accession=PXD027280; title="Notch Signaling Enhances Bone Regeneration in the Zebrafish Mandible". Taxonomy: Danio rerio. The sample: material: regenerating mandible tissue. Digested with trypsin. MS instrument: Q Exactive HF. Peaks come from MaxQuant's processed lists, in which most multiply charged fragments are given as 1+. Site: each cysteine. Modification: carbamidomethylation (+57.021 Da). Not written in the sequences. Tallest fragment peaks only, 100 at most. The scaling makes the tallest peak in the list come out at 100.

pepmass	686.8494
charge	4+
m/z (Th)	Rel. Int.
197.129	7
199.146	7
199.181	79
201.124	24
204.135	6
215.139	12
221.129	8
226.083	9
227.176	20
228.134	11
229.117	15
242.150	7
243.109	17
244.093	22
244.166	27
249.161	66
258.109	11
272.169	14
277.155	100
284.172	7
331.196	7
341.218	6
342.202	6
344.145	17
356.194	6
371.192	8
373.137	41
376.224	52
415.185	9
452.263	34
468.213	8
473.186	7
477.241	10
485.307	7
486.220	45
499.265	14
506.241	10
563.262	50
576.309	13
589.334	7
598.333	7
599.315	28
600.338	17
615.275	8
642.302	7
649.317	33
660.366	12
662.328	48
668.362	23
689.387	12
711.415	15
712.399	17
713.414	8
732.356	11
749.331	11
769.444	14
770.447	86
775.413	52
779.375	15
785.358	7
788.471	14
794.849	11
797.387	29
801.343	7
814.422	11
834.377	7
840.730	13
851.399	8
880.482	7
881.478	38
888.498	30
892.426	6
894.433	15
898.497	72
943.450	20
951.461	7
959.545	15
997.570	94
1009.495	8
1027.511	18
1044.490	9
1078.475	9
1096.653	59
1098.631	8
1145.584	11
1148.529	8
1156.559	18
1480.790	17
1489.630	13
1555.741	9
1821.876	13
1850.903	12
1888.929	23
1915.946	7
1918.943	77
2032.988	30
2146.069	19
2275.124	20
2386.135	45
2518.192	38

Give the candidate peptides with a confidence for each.
1. IIDQEINPHVDKWEEEGLFPAHK - 99%

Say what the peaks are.
284.172 y2, 452.263 y4, 769.444 y7, 1027.511 y9, 1156.559 y10, 1821.876 y15, 1918.943 y16, 2275.124 y19, 2518.192 y21, 227.176 b2, 342.202 b3, 599.315 b5, 712.399 b6, 2032.988 b17, 2146.069 b18, 797.387 b20(3+), 880.482 y8-18, 1009.495 y9-18, 951.461 y16-17(2+), 2386.135 y20-17, 199.181 a2, 371.192 int(QEI), 373.137 int(DQE), 486.220 int(IDQE)

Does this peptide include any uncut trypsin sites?
The sequence shows 1: after K12.

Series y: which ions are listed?
y2, y4, y7, y9, y10, y15, y16, y19 and y21.

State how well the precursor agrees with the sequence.
The expected m/z is 686.8474, making the error +2.9 ppm.

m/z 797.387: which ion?
What appears at m/z 797.387 is b20(3+), namely the first 20 residues (IIDQEINPHVDKWEEEGLFP), charge 3+.